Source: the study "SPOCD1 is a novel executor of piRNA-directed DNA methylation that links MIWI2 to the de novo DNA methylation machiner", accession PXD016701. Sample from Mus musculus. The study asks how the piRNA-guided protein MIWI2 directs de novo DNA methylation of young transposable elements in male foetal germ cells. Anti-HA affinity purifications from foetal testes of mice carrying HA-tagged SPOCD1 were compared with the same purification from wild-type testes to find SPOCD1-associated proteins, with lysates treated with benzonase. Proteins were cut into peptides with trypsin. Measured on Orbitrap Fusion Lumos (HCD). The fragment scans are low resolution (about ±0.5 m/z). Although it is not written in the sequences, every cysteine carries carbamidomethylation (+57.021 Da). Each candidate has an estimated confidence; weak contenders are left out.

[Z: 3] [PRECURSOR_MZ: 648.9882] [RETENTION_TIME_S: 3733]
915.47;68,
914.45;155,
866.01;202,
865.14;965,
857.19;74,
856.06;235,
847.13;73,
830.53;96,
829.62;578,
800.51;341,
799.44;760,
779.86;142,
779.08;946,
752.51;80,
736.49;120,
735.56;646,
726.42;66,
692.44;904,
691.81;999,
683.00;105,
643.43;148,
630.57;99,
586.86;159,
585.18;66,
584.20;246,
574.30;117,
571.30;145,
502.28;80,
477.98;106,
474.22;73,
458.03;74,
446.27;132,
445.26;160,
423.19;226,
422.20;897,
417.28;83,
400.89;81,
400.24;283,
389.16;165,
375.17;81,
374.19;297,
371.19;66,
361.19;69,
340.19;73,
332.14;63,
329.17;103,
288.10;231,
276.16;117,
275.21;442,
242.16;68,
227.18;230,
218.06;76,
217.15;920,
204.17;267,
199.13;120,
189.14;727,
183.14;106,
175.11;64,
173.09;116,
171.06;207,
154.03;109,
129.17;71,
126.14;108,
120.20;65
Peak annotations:
175.11	y1
189.14	a2
199.13	b2-H2O
217.15	b2
288.10	b3
361.19	a4
371.19	b4-H2O
389.16	b4
400.24	y7^2
574.30	y5
586.86	y10^2
691.81	y12^2
726.42	y13-H2O^2
735.56	y13^2
779.08	y14^2
799.44	y7
800.51	y7 iso1
829.62	y15^2
865.14	y16^2
914.45	y8
915.47	y8 iso1
Putative peptide: SEATSSPLEEDPKQSLAR
Match confidence: 99%
Modifications: none
Molecular formula: C80H133N23O33
Calculated monoisotopic mass: 1943.9436 Da
Error: -0.4 ppm
Share of listed intensity explained: 54%
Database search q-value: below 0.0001
Observed mass: 1943.943 Da